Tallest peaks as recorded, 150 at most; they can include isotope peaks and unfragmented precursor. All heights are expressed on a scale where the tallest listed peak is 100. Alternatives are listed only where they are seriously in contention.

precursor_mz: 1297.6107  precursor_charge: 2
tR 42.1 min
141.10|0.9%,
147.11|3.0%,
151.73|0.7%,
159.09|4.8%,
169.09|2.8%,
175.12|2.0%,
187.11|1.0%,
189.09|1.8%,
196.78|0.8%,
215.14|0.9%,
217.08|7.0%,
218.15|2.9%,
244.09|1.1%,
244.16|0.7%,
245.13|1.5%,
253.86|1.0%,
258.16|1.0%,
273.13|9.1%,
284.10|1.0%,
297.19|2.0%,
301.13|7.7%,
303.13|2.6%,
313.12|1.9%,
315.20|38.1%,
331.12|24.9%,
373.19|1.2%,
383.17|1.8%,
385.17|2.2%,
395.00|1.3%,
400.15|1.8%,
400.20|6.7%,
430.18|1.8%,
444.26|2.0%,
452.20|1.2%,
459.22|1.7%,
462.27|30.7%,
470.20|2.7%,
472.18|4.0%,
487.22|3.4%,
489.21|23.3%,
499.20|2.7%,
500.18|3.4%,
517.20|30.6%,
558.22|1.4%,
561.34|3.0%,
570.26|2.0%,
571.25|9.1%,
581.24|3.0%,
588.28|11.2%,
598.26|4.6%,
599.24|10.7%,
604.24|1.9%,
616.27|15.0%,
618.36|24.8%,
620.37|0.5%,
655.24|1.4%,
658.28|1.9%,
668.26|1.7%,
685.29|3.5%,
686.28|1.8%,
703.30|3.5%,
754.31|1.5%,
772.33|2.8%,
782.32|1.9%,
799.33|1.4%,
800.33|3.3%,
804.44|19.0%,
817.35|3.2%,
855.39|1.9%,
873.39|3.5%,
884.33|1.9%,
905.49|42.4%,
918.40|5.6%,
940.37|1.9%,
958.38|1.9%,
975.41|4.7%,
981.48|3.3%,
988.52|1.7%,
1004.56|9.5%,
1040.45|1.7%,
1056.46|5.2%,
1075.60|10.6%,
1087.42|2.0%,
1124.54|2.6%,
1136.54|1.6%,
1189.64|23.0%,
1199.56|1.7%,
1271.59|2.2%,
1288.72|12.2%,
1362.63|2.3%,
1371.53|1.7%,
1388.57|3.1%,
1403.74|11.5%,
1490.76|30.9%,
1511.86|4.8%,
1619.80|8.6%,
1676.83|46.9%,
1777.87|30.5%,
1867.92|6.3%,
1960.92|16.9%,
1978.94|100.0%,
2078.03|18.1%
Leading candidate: SENWVSNTGESDVNAVTWGVFPAK
Confidence: firm
Mods: none | Precursor neutral mass: 2593.207 Da
Matched peaks:
- 147.11: y1 +K
- 218.15: y2 +A
- 315.20: y3 +P
- 462.27: y4 +F
- 561.34: y5 +V
- 618.36: y6 +G
- 804.44: y7 +W
- 905.49: y8 +T
- 1004.56: y9 +V
- 1075.60: y10 +A
- 1189.64: y11 +N
- 1403.74: y13 +DV
- 1490.76: y14 +S
- 1619.80: y15 +E
- 1676.83: y16 +G
- 1777.87: y17 +T
- 1978.94: y19 +SN
- 2078.03: y20 +V
- 217.08: b2 +SE
- 331.12: b3 +N
- 517.20: b4 +W
- 616.27: b5 +V
- 703.30: b6 +S
- 817.35: b7 +N
- 918.40: b8 +T
- 975.41: b9 +G
- 297.19: y3-H2O
- 444.26: y4-H2O
- 313.12: b3-H2O
- 499.20: b4-H2O
- 500.18: b4-NH3
- 598.26: b5-H2O
- 599.24: b5-NH3
- 686.28: b6-NH3
- 800.33: b7-NH3
- 958.38: b9-NH3
- 1388.57: b13-NH3
- 189.09: a2
- 303.13: a3
- 489.21: a4
- 588.28: a5
- 187.11: VS internal
- 244.09: EN internal
- 245.13: FP internal
- 273.13: NW-CO internal
- 301.13: NW internal
- 373.19: WVS internal
- 400.20: NWV internal
- 159.09: W immonium

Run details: The biological material was derived from Arabidopsis thaliana. Conditions of this sample: strain: PSB-D; material: cell suspension culture. Proteins were digested with trypsin. Run on Q Exactive.